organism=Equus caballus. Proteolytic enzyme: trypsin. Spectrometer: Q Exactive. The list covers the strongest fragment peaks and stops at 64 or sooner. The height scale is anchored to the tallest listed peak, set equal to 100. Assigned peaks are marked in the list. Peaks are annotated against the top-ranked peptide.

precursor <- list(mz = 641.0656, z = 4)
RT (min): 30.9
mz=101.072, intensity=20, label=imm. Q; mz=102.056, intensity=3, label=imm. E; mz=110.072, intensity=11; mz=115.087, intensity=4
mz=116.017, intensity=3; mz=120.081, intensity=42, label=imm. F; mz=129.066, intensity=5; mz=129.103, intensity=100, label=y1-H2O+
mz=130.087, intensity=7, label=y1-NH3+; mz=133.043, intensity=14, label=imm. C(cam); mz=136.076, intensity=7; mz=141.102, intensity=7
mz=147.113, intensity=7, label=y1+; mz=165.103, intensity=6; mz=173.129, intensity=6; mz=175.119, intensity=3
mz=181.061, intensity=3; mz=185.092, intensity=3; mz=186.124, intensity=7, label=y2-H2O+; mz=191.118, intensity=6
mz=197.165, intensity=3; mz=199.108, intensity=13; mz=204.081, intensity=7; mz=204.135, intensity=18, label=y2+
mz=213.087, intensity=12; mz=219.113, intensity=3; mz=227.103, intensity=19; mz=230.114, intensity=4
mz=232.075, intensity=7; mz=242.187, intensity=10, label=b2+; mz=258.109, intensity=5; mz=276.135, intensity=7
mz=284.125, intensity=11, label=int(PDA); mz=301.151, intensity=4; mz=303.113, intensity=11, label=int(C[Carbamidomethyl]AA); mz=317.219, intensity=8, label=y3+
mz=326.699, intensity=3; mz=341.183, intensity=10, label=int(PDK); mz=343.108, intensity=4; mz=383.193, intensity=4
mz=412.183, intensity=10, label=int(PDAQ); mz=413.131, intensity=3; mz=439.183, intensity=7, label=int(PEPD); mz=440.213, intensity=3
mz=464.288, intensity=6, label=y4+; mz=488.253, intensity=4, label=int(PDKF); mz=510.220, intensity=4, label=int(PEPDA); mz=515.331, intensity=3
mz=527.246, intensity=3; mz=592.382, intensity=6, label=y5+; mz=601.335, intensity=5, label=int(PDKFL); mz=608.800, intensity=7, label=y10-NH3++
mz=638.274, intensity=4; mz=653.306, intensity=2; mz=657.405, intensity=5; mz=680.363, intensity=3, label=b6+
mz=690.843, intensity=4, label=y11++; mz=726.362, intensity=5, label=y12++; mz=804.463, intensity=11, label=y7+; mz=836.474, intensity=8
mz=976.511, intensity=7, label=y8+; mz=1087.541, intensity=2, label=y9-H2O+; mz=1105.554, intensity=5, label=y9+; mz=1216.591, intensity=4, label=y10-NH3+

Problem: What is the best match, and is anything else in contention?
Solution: LKPEPDAQC[Carbamidomethyl]AAFQED[Carbamidomethyl]PDKFLGK
Match confidence: 85%